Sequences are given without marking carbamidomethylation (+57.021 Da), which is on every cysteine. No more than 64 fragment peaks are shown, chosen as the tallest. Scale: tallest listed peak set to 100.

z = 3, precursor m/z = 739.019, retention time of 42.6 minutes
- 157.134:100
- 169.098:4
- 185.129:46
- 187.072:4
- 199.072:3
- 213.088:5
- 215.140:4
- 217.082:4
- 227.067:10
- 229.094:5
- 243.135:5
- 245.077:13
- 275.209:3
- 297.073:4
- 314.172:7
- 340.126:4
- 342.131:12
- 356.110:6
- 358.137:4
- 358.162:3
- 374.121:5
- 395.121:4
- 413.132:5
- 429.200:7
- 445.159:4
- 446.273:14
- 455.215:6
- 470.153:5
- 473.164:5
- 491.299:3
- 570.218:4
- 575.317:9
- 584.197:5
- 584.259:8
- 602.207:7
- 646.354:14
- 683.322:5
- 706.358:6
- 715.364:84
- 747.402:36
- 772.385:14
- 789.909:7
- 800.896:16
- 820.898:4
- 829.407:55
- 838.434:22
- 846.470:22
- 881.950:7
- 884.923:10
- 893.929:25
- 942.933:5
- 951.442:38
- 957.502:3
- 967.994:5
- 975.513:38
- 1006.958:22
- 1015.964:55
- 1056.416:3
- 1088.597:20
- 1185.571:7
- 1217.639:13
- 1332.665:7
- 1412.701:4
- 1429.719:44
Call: AIEDEGGNPDEIEVTAEGNKK (confidence 0.99)
Molecular formula: C91H147N25O39
Matched intensity: 88%
Bonds covered: 17 of 20
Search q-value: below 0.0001
Neutral mass: 2214.035 Da
Labelled peaks: 157.134 is a2+, 715.364 is y13++, 1015.964 is y19++, 829.407 is y16++, 185.129 is b2+, 1429.719 is y13+, 975.513 is y9+, 951.442 is y18++, 747.402 is y7+, 893.929 is y17++, 1006.958 is y19-H2O++, 846.470 is y8+, 1088.597 is y10+, 800.896 is y15++, 446.273 is y4+, 772.385 is y14++, 646.354 is y6+, 245.077 is internal-ED, 1217.639 is y11+, 342.131 is internal-PDE, 884.923 is y17-H2O++, 227.067 is internal-ED-H2O, 575.317 is y5+, 584.259 is internal-PDEIE, 314.172 is b3+, 429.200 is b4+, 1332.665 is y12+, 706.358 is y13-H2O++, 455.215 is internal-PDEI, 356.110 is internal-EDE-H2O, 243.135 is internal-IE, 942.933 is y18-NH3++, 229.094 is internal-GGN, 683.322 is internal-PDEIEV, 374.121 is internal-EDE, 213.088 is internal-PD, 820.898 is y16-NH3++, 358.137 is internal-EGGN, 187.072 is internal-EG, 217.082 is internal-ED-CO, 215.140 is internal-IE-CO, 1412.701 is y13-NH3+, 275.209 is y2+, 957.502 is y9-H2O+, 358.162 is internal-IED

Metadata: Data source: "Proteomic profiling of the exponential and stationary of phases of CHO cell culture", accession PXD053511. Sample organism: Cricetulus griseus. Experimental condition: strain: CHO-K1GS (non-antibody producing); material: cell pellet; medium: CD FortiCHO with 4 mM L-glutamine; treatment: cycloheximide before harvest; dose: 100 µg/ml for 5 min; time: 96 h (exponential phase). Proteins were subjected to digestion with trypsin. Mass spectrometer Orbitrap Eclipse, fragmentation HCD.